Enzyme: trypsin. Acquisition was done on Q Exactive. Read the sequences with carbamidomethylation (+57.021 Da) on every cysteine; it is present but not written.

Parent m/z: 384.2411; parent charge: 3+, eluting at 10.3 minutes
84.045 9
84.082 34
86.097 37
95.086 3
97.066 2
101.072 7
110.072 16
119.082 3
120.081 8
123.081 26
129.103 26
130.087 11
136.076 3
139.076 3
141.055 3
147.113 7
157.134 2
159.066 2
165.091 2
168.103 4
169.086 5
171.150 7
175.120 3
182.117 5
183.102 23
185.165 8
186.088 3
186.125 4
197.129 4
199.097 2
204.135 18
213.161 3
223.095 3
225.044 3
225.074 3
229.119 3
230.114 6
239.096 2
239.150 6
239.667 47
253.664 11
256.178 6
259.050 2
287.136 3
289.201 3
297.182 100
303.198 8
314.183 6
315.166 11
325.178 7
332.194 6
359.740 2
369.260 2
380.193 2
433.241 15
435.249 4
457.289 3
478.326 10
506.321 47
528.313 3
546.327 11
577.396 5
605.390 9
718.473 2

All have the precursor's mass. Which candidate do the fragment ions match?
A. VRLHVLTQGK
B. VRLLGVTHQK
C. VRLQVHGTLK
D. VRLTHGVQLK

A - VRLHVLTQGK. Count of matched b and y ions: 13 for A, 3 for B, 3 for C and 3 for D.

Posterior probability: 0.99
Peak annotations: b4 506.321, imm(L/I) 86.097, imm(K-NH3) 84.082, y1-H2O 129.103, y2 204.135, imm(H) 110.072, y4 433.241, y5 546.327, y3-NH3 315.166, b4^2 253.664, y1-NH3 130.087, a4 478.326, b5 605.390, imm(Q-NH3) 84.045, b5^2 303.198, imm(Q) 101.072, y1 147.113, b2 256.178, b2-NH3 239.150, y3-H2O 314.183, y3 332.194, a5 577.396, y2-H2O 186.125, internal-TQG 287.136, y5-H2O 528.313, b3 369.260, b6 718.473, b6^2 359.740